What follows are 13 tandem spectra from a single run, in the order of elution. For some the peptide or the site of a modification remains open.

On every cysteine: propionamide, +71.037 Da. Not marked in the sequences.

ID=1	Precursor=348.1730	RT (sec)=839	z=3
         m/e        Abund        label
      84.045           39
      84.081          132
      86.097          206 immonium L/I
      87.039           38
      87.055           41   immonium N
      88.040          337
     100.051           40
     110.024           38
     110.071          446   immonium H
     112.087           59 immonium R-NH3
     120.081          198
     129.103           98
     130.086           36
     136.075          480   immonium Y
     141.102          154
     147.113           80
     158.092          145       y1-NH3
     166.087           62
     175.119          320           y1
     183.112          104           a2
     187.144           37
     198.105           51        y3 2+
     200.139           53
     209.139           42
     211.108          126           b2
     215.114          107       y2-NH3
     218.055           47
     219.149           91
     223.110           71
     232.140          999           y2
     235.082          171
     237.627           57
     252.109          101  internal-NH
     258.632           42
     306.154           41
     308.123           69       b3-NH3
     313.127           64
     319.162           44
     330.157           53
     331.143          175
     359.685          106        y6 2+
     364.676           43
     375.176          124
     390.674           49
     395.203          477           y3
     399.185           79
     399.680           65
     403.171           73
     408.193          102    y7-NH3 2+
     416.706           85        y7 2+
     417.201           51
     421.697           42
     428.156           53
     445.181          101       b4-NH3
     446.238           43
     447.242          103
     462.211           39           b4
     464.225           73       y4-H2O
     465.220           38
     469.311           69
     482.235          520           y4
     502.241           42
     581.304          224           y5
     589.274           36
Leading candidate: N[Ammonia-loss]LNHVSYGR
Chance of being right: 60%
Alternatives: NLN[Ammonia-loss]HVSYGR, 15%
The fragments leave the site open.

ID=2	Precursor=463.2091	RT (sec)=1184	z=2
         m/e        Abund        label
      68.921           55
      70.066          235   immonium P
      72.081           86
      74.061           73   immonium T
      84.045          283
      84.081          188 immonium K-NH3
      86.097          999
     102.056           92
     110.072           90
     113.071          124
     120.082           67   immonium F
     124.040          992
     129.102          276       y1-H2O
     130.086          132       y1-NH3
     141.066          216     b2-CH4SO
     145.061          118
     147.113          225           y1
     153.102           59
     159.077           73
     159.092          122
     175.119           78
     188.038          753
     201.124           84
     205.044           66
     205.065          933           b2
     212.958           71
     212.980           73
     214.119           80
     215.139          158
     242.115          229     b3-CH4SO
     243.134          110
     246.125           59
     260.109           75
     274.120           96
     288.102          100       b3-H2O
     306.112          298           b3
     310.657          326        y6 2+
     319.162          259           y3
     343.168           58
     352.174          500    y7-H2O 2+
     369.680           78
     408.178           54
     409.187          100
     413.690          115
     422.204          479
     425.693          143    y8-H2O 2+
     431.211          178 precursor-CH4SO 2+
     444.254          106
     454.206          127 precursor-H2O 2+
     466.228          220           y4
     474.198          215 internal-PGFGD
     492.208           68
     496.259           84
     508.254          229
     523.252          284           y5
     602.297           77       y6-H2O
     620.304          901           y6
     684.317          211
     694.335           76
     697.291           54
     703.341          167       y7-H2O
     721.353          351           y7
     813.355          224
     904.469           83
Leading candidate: GM[Oxidation]TPGFGDK
Chance of being right: 99%
Alternatives: none found

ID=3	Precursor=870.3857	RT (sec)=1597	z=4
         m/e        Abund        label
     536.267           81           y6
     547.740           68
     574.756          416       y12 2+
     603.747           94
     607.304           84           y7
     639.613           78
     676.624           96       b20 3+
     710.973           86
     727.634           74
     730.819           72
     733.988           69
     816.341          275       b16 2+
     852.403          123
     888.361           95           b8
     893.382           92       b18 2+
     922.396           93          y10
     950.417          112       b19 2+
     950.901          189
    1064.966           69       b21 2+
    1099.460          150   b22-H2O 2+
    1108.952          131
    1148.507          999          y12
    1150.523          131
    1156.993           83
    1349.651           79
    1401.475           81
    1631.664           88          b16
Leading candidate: SPSESREDEKGDAAGDPGNQTSIPEDAEASGGSTK at M+2
Chance of being right: 55%
Alternatives: SPSESREDEKGDAAGDPGN[Deamidated]QTSIPEDAEASGGSTK at M+1, 30%
Deamidation and a 13C precursor both add about 1 Da.

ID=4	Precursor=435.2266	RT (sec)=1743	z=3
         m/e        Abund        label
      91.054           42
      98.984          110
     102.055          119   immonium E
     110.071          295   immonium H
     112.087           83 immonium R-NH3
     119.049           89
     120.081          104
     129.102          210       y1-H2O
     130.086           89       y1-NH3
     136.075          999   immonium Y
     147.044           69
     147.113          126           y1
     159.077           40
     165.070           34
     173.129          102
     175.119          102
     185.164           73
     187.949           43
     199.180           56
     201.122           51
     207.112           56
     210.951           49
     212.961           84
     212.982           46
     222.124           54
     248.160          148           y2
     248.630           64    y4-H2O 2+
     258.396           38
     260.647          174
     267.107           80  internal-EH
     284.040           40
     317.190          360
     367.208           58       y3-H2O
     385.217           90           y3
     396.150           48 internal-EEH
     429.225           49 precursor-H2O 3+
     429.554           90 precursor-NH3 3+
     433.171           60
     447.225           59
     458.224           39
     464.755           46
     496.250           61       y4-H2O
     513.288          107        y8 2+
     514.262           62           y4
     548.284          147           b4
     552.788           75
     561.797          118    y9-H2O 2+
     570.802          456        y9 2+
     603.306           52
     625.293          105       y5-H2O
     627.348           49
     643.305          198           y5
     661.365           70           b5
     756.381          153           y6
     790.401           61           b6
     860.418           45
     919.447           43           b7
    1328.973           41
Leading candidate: YDRLLEEHTK
Chance of being right: 99%
Alternatives: none found

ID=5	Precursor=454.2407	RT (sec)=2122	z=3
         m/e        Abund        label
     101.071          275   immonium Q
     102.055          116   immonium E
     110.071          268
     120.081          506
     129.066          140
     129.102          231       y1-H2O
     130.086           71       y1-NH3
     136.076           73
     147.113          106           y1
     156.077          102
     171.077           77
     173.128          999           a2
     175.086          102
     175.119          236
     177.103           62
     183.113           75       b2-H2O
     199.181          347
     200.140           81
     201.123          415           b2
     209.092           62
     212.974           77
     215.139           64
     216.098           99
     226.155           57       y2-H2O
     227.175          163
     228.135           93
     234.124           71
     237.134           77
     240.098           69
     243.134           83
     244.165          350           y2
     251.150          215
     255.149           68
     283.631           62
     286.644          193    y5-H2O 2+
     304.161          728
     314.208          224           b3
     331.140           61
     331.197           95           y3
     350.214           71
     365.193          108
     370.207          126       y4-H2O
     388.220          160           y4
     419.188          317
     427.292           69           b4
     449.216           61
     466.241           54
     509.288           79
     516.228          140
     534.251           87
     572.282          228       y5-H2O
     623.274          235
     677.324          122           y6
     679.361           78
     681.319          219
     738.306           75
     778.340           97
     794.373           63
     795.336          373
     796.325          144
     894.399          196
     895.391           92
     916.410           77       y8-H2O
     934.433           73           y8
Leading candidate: TVIIEQSW[Oxidation]GSPK
Chance of being right: 75%
Alternatives: none found

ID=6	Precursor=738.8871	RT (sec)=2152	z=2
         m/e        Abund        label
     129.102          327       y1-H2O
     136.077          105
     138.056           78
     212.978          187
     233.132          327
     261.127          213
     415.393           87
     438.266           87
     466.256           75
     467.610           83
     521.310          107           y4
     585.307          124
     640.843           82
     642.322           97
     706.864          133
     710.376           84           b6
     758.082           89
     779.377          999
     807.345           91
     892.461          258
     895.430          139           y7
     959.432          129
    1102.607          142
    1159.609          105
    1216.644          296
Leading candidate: KNLQPEACM[Oxidation]VKK at M+1
Chance of being right: 60%
Alternatives: none found

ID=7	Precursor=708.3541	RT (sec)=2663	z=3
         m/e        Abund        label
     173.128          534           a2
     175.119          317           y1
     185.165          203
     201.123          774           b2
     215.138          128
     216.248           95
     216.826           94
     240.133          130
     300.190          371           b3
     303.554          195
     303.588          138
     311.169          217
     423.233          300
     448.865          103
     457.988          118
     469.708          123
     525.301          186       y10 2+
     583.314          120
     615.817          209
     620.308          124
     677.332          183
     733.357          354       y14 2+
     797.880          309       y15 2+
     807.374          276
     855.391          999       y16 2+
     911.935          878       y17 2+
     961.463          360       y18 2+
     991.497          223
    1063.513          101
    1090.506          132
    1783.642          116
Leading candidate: SLVIDEGEDDLGRGGHPLSR at M+1
Chance of being right: 90%
Alternatives: none found

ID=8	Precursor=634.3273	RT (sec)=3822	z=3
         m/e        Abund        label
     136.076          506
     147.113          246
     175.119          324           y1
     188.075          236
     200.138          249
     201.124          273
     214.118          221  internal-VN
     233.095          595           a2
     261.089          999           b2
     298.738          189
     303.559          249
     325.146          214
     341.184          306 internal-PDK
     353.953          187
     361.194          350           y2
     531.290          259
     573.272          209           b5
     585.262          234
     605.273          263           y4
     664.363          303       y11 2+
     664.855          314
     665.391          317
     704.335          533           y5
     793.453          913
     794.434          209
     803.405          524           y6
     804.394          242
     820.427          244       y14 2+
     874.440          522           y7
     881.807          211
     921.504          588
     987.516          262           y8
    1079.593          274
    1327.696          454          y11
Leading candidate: MEVNVPDKLAVVDEWR at M+1
Chance of being right: 99%
Alternatives: none found

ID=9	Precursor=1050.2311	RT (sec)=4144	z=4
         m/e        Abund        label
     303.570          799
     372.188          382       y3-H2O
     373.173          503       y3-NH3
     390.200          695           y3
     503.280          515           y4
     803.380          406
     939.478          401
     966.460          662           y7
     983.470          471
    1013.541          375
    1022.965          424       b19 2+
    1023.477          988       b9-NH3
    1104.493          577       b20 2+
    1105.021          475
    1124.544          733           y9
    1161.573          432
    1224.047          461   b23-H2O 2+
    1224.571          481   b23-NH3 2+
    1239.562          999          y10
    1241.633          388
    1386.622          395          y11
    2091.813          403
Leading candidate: YSGDNIVYKPPGHSAPDM[Oxidation]VYLGSMTNFDGTYNWIQDK at M+1
Chance of being right: 45%
Alternatives: YSGDNIVYKPP[Oxidation]GHSAPDMVYLGSMTNFDGTYNWIQDK at M+1, 10%
The fragments leave the site open.

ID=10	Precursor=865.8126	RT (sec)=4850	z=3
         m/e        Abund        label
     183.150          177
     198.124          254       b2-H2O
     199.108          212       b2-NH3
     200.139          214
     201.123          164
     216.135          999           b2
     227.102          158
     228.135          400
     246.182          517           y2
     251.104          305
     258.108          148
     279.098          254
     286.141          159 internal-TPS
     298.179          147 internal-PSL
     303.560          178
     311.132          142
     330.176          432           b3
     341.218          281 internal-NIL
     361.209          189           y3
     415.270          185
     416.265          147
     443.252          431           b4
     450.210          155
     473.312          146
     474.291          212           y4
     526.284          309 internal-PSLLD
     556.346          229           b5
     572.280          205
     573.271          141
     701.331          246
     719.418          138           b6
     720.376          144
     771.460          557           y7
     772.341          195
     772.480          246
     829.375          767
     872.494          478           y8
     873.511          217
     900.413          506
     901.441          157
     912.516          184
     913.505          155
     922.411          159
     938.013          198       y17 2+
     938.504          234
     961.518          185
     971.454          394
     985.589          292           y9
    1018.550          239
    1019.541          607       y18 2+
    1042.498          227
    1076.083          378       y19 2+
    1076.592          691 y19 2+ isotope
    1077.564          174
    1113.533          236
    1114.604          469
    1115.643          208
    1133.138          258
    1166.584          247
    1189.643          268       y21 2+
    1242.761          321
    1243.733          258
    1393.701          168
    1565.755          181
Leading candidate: SKNILYMASETIKELTPSLLDVK at M+2
Chance of being right: 99%
Alternatives: none found

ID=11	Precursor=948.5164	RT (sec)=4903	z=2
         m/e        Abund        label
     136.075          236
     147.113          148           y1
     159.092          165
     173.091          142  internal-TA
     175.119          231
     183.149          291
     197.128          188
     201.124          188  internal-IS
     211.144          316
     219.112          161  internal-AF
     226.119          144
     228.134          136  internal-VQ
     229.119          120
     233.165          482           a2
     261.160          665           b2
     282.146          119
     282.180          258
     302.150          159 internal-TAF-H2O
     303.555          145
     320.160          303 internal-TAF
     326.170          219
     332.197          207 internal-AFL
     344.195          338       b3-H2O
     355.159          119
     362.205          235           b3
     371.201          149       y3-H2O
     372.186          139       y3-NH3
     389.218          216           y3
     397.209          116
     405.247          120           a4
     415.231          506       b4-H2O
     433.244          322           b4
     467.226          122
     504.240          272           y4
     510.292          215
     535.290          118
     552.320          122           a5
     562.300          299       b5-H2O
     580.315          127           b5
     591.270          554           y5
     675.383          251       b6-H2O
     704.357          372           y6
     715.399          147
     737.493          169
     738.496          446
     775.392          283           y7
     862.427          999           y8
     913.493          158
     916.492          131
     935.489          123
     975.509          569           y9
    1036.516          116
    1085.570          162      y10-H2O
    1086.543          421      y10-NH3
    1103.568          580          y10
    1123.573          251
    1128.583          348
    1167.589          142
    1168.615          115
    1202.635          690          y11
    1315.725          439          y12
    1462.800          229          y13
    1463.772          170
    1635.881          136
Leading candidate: FLTAFLVQISALSDQNK at M+1
Chance of being right: 99%
Alternatives: none found

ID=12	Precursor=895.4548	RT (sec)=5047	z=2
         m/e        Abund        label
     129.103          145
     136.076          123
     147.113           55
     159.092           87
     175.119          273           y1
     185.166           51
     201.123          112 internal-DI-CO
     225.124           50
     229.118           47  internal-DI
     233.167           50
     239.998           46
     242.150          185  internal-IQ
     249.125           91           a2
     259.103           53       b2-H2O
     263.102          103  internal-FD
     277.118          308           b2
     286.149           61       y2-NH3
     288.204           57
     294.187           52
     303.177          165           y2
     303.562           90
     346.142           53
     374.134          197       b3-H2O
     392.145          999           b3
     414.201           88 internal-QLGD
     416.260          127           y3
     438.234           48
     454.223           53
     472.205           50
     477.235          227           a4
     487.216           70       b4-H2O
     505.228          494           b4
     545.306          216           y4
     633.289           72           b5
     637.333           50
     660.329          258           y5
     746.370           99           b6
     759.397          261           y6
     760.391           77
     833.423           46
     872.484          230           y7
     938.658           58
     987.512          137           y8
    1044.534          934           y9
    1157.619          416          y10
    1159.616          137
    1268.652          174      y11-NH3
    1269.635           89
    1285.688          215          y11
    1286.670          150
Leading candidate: [Formyl]-TFDIQLGDIVDEIQR
Chance of being right: 85%
Alternatives: none found

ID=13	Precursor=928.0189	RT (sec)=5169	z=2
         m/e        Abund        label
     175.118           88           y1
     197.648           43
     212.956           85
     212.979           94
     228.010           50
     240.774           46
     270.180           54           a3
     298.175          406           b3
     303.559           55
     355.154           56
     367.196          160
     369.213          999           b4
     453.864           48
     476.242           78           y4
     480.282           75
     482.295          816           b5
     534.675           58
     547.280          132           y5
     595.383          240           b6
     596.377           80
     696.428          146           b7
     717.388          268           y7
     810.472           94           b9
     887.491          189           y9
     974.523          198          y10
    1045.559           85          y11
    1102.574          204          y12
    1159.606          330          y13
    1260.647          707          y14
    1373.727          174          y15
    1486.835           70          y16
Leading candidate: [Formyl]-GLVALITGGASGLGLATAER
Chance of being right: 90%
Alternatives: none found

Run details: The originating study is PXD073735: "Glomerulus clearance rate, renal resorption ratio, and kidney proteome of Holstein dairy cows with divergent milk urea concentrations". Sample origin: Bos taurus. Proteolytic enzyme: trypsin. Mass spectrometer: Q Exactive HF.